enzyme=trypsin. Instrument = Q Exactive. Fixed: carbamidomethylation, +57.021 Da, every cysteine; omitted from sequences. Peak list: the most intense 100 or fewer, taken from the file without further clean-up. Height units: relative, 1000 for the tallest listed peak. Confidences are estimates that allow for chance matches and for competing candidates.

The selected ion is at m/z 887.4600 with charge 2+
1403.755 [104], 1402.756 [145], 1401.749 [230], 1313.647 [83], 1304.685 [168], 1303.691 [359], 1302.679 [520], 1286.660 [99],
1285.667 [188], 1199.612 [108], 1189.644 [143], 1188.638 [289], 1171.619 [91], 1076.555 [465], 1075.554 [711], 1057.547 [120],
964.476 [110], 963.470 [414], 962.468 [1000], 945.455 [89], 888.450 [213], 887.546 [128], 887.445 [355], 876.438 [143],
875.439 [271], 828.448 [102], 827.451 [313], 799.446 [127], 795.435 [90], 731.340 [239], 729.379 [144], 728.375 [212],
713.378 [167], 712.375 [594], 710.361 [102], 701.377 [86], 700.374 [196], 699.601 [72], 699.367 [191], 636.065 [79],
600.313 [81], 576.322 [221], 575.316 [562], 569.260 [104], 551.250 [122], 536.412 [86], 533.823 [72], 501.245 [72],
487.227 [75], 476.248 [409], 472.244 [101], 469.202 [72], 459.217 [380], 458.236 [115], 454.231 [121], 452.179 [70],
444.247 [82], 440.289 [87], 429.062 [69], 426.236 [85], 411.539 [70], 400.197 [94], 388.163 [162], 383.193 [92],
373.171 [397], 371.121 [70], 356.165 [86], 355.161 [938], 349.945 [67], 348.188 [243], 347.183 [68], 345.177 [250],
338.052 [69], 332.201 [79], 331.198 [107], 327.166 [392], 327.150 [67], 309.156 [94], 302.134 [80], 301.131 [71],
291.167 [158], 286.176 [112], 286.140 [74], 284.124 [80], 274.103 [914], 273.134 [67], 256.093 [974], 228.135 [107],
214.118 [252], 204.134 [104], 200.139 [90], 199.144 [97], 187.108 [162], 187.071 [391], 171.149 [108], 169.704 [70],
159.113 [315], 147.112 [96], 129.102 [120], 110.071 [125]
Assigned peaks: 962.468 = y9, 256.093 = b3-H2O, 355.161 = b4-H2O, 274.103 = b3, 1075.554 = y10, 712.375 = y7, 575.316 = y6, 1302.679 = y12, 1076.555 = y10 iso1, 963.470 = y9 iso1, 476.248 = y5, 373.171 = b4, 187.071 = b2, 459.217 = y5-NH3, 1303.691 = y12 iso1, 1188.638 = y11, 875.439 = y8, 214.118 = VN internal, 345.177 = a4, 348.188 = y4, 1401.749 = y13, 576.322 = y6 iso1, 699.367 = b7, 1304.685 = y12 iso2, 713.378 = y7 iso1, 388.163 = SYH internal, 187.108 = y2-NH3, 291.167 = y3, 1402.756 = y13 iso1, 876.438 = y8 iso1, 1189.644 = y11 iso1, 110.071 = imm H, 454.231 = b5-H2O, 129.102 = y1-H2O, 1057.547 = y10-H2O, 458.236 = y5-H2O, 286.176 = SVV internal, 964.476 = y9 iso2, 171.149 = VV-CO internal, 1199.612 = b11, 228.135 = NL internal, 204.134 = y2, 1403.755 = y13 iso2, 569.260 = b6-NH3, 472.244 = b5, 199.144 = VV internal, 147.112 = y1, 400.197 = YHV internal, 1171.619 = y11-NH3, 200.139 = NL-CO internal, 440.289 = VNLL internal, 356.165 = b4-H2O iso1, 444.247 = a5, 600.313 = b11^2, 302.134 = DSV internal, 284.124 = DSV-H2O internal, 487.227 = SYHV internal, 501.245 = LSYH internal, 301.131 = YH internal, 273.134 = YH-CO internal
Ranked matches:
* ADSVVNLLSYHVQGSGK (very high, 99%)
Precursor error: -0.1 ppm
Share of listed intensity explained: 75%
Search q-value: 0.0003
Precursor neutral mass: 1772.905 Da
Residues the ladder does not order: A1-D2